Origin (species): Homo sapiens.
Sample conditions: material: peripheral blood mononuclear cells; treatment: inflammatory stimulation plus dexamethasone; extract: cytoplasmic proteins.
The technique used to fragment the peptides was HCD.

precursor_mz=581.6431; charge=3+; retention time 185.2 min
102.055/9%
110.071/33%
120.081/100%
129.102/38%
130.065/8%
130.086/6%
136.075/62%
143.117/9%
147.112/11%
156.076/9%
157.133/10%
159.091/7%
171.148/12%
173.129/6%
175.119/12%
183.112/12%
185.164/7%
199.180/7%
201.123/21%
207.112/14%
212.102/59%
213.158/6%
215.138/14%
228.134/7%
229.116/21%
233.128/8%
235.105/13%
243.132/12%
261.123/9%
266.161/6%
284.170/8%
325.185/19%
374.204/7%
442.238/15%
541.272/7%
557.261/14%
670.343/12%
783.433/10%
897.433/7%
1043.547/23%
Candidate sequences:
1. LDFPNLPYLIDGTHK [very high, 99%]
Modified residues: none
Elemental formula: C82H123N19O23
Calculated monoisotopic mass: 1741.9039 Da
Precursor mass error: +2.0 ppm
Share of listed intensity explained: 73%
From protein: Glutathione S-transferase Mu 2 (GSTM2, P28161)
Protein's organism: Homo sapiens
Matched peaks: 147.112 (y1+) | 284.170 (y2+) | 442.238 (y4+) | 557.261 (y5+) | 670.343 (y6+) | 783.433 (y7+) | 1043.547 (y9+) | 229.116 (b2+) | 129.102 (y1-H2O+) | 130.086 (y1-NH3+) | 266.161 (y2-H2O+) | 201.123 (a2+) | 212.102 (int(PN)) | 228.134 (int(NL)) | 233.128 (int(PY-CO)) | 261.123 (int(PY)) | 325.185 (int(PNL)) | 374.204 (int(LPY)) | 110.071 (imm H) | 120.081 (imm F) | 136.075 (imm Y)